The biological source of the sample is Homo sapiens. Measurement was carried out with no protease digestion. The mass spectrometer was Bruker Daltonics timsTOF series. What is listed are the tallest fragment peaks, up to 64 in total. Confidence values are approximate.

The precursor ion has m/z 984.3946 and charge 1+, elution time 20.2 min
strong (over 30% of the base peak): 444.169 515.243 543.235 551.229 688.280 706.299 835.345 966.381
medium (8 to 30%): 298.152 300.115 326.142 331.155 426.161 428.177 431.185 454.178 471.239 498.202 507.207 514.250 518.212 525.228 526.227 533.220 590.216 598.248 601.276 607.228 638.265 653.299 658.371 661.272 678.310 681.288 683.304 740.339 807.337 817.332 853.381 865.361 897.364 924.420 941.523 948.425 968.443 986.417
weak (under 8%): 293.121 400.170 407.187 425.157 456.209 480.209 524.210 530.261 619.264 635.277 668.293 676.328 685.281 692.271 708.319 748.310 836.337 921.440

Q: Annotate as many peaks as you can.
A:
m/z 598.248: y5
m/z 685.281: y6
m/z 897.364: y8
m/z 300.115: b3
m/z 444.169: b5
m/z 543.235: b6
m/z 706.299: b7
m/z 835.345: b8
m/z 426.161: b5-H2O
m/z 525.228: b6-H2O
m/z 688.280: b7-H2O
m/z 817.332: b8-H2O
m/z 515.243: a6
m/z 678.310: a7
m/z 807.337: a8
m/z 966.381: prec-H2O
m/z 407.187: int SGVY
m/z 456.209: int PDSGV
m/z 619.264: int PDSGVY
m/z 836.337: b8 M+1

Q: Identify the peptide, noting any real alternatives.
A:
1) SPDSGVYEM, 99%

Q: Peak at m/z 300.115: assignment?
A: That peak, m/z 300.115, is b3: the first 3 residues (SPD), charge 1+.